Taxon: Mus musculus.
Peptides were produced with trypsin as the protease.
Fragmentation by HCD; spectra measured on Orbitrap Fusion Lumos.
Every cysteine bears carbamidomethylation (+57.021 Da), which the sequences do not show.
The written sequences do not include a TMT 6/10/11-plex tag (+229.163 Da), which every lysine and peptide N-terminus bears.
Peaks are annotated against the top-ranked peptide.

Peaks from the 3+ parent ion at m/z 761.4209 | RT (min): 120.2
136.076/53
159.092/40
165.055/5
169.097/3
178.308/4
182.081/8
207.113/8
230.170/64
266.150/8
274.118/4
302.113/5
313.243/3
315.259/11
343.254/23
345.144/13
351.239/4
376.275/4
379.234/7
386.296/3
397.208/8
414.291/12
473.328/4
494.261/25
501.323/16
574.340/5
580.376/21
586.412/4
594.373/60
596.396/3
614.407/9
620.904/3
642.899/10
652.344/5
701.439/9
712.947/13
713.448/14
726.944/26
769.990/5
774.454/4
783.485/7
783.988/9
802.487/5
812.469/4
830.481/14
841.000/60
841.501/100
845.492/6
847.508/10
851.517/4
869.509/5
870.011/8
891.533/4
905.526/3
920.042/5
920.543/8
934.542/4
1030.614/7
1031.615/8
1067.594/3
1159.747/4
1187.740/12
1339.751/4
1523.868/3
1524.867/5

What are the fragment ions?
[(182.08, "y1 +Y"), (345.14, "y2 +Y"), (343.25, "b1 +L"), (414.29, "b2 +A"), (501.32, "b3 +S"), (614.41, "b4 +L"), (701.44, "b5 +S"), (830.48, "b6 +E"), (1187.74, "b7 +K"), (594.37, "b7++"), (642.90, "b8++ +P"), (726.94, "b10++ +PA"), (783.49, "b11++ +I"), (841.00, "b12++ +D"), (596.40, "b4-H2O"), (812.47, "b6-H2O"), (315.26, "a1"), (386.30, "a2"), (473.33, "a3"), (586.41, "a4"), (802.49, "a6"), (1159.75, "a7"), (169.10, "PA internal"), (266.15, "PPA internal"), (274.12, "DW-CO internal"), (302.11, "DW internal"), (379.23, "PPAI internal"), (397.21, "PAID internal"), (494.26, "PPAID internal"), (574.34, "SEK internal"), (136.08, "imm Y"), (159.09, "imm W"), (230.17, "intact tag"), (783.99, "b11++ M+1"), (841.50, "b12++ M+1")]

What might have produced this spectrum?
{"LASLSEKPPAIDWAYY": "99%"}